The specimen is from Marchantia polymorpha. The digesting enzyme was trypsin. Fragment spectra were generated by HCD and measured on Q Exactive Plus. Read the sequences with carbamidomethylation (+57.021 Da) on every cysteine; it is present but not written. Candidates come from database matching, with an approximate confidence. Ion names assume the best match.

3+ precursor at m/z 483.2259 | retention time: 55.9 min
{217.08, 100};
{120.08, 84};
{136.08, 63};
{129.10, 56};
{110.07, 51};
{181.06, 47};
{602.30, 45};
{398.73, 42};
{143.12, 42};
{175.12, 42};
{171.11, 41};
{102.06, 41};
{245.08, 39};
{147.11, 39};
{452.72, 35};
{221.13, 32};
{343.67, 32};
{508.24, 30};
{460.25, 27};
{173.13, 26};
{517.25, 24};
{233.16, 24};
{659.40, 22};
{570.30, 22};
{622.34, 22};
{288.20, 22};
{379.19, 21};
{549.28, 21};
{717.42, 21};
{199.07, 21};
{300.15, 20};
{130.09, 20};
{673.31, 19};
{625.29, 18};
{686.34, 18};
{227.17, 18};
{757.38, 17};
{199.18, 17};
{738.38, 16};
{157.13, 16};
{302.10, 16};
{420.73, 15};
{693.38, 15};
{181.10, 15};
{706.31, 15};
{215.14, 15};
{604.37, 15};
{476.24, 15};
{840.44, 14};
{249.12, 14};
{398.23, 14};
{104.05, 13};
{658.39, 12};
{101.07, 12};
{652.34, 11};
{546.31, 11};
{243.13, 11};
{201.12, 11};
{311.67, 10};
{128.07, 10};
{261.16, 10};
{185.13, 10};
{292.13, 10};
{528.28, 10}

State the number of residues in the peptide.
12 residues long.

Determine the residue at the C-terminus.
Arginine (R).

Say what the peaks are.
217.08: a2, 120.08: Imm-F, 110.07: Imm-H, 602.30: y10(2+), 175.12: y1, 102.06: Imm-E, 245.08: b2, 452.72: y7(2+), 343.67: y5(2+), 508.24: y8-18(2+), 517.25: y8(2+), 570.30: y10-64(2+), 622.34: y5-64, 288.20: y2, 379.19: y6(2+), 549.28: y4, 300.15: internal EGL, 686.34: y5, 757.38: y6, 302.10: b3, 420.73: y7-64(2+), 693.38: y6-64, 840.44: y7-64, 104.05: Imm-M, 311.67: y5-64(2+)

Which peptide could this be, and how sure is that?
DEGLEFAHNM(ox)IR
Assignment confidence: 0.99

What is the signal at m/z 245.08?
The ion b2 accounts for m/z 245.08: the first 2 residues (DE), charge 1+.

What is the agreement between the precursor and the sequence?
Taking 483.2260 as the calculated m/z, the error equals -0.2 ppm.

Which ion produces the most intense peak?
For m/z 217.08, the assignment is a2: the first 2 residues (DE), charge 1+, minus CO.

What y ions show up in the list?
y1, y2, y4, y5, y6, y7, y8 and y10.